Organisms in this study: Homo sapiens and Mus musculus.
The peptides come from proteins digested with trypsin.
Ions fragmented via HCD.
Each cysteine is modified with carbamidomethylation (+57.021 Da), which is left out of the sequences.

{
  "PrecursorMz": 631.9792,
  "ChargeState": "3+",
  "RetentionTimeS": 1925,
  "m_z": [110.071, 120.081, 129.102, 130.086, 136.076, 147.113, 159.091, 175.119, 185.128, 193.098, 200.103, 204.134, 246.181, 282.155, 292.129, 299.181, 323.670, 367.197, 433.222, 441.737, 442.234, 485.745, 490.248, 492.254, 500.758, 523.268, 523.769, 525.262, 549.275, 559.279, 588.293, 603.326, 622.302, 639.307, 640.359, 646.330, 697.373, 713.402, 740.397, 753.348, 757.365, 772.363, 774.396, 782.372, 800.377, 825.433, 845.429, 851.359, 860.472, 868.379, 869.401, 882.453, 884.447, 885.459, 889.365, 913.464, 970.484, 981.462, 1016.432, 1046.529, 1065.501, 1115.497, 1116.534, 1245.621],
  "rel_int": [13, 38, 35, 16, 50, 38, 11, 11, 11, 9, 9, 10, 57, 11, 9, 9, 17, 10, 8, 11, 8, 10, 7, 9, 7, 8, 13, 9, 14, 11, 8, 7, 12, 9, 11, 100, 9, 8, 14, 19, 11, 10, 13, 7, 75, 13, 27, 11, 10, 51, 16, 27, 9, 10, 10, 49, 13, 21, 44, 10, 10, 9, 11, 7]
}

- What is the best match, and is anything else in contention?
  * KPEVSGSDILDNNGTYGK | high

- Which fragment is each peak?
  {"b(8)": 800.38, "y(8)": 868.38, "imm(Y)": 136.08, "b(9)": 913.46, "y(1)": 147.11, "y(1)-H2O": 129.10, "y(9)": 981.46, "y(7)": 753.35, "y(1)-NH3": 130.09, "y(8)-NH3": 851.36, "y(2)": 204.13, "y(3)": 367.20, "y(5)": 525.26, "y(6)": 639.31, "b(8)-H2O": 782.37}

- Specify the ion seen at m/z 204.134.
  The identity of the m/z 204.134 peak is y(2): the last 2 residues (GK), charge 1+.

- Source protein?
  Protein kinase C delta type (Prkcd, P28867, Mus musculus), residues 317 to 334.

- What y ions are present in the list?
  y1, y2, y3, y5, y6, y7, y8 and y9.